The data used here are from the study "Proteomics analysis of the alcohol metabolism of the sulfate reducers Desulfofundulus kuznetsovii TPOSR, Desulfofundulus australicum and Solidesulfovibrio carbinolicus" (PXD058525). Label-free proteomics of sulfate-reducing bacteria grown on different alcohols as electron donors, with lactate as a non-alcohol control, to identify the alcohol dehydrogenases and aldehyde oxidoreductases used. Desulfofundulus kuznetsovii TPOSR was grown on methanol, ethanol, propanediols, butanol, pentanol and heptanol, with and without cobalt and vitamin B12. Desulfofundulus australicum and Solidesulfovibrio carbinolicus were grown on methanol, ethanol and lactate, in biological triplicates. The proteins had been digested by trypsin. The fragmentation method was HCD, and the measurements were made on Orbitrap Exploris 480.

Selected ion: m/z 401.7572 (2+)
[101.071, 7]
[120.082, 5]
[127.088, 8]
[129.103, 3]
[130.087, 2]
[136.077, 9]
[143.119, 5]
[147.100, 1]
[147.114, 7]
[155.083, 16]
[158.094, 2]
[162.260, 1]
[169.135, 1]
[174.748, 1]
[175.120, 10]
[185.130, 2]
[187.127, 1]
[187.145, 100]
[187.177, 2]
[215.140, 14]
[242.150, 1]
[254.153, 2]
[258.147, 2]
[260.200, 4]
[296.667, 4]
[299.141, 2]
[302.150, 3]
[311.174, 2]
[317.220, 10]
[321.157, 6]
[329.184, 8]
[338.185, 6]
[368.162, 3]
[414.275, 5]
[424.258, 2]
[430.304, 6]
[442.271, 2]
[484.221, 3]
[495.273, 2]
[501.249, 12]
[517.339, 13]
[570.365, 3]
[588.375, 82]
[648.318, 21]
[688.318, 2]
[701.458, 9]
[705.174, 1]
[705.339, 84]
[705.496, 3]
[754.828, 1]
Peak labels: y1 (147.11), y2 (260.20), y3 (317.22), y4 (430.30), y5 (517.34), y6 (588.38), y7 (701.46), b2 (215.14), y1-H2O (129.10), y1-NH3 (130.09), y6-H2O (570.37), a2 (187.15), LA internal (185.13), SLG internal (258.15), ASLG internal (329.18)
Peptide candidates:
1) TLASLGLK (prob. 0.99)
Mods: none
Formula: C36H67N9O11
Calculated monoisotopic mass: 801.4960 Da
Precursor error: +4.8 ppm
Intensity explained: 53%
Precursor neutral mass: 801.500 Da
Specificity: one end was not made by the enzyme